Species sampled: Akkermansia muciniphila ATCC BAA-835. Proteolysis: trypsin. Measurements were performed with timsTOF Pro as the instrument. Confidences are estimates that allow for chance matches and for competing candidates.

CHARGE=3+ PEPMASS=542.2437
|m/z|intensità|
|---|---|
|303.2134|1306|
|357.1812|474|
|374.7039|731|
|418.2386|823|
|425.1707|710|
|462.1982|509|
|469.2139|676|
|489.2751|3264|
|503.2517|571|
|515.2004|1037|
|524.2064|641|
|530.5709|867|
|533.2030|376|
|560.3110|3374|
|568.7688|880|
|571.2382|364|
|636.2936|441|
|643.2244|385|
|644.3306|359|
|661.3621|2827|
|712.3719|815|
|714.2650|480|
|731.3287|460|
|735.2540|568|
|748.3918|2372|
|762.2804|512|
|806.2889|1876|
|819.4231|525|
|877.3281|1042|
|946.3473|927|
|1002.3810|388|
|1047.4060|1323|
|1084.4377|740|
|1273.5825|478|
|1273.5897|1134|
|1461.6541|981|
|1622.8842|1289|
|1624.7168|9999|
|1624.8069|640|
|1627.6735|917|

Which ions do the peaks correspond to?
303.2134 y2 +KR, 418.2386 y3 +D, 489.2751 y4 +A, 560.3110 y5 +A, 661.3621 y6 +T, 748.3918 y7 +S, 374.7039 y7²⁺, 819.4231 y8 +A, 503.2517 y10²⁺ +DA, 568.7688 y11²⁺ +M, 1273.5897 y12 +H, 1461.6541 y14 +GM, 731.3287 y14²⁺, 735.2540 b6, 806.2889 b7 +A, 877.3281 b8 +A, 533.2030 b10²⁺ +ST, 644.3306 y6-NH3, 946.3473 b9-H2O, 1047.4060 b10-H2O, 524.2064 b10-H2O²⁺, 1624.7168 parent

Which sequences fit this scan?
YGMHMDAASTAADKR
Confidence: very high

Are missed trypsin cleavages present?
1, namely after K14.

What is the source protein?
Beta-phosphoglucomutase family hydrolase (Amuc_1649, B2UM24), residues 72 to 86.